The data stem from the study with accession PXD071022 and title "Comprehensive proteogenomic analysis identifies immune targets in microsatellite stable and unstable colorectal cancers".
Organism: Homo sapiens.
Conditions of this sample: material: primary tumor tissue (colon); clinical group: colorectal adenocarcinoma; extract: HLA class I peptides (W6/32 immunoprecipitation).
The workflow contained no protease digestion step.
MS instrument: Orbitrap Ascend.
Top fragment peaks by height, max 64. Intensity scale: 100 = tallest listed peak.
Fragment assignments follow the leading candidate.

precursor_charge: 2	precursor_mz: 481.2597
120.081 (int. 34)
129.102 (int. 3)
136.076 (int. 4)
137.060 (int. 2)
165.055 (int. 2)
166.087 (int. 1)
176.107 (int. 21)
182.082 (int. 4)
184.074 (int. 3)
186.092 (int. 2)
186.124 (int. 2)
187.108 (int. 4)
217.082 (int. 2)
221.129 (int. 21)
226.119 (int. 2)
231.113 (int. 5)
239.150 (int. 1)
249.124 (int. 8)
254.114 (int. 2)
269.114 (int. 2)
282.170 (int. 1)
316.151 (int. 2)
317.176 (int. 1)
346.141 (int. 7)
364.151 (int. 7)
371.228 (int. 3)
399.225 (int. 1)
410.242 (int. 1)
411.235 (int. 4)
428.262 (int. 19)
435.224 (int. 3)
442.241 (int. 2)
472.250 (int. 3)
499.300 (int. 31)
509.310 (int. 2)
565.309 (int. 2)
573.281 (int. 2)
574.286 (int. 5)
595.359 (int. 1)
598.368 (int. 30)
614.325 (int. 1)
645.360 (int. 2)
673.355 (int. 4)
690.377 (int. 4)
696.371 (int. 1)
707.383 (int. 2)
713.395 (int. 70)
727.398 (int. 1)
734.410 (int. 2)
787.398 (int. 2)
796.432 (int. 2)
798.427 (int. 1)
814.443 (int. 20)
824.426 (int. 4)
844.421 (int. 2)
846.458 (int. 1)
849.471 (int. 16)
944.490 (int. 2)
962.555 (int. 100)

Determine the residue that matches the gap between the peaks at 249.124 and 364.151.
Difference 115.027, in line with aspartate (D) (residue mass 115.027).

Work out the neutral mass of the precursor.
960.505 Da, from (m/z − 1.00728) × 2.

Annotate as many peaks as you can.
428.26,y4
499.30,y5 +A
598.37,y6 +V
713.40,y7 +D
814.44,y8 +T
249.12,b2 +FT
364.15,b3 +D
411.24,y4-NH3
696.37,y7-NH3
796.43,y8-H2O
231.11,b2-H2O
346.14,b3-H2O
221.13,a2
472.25,prec-H2O++
217.08,int. TD
316.15,int. TDV
120.08,F immonium

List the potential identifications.
FTDVAPRGV
How sure: confident, 99%

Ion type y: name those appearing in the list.
y4, y5, y6, y7 and y8.

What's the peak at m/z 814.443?
m/z 814.443 = y8; the last 8 residues (TDVAPRGV), charge 1+.

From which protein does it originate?
Diamine oxidase [copper-containing] (AOC1, P19801), residues 184 to 192.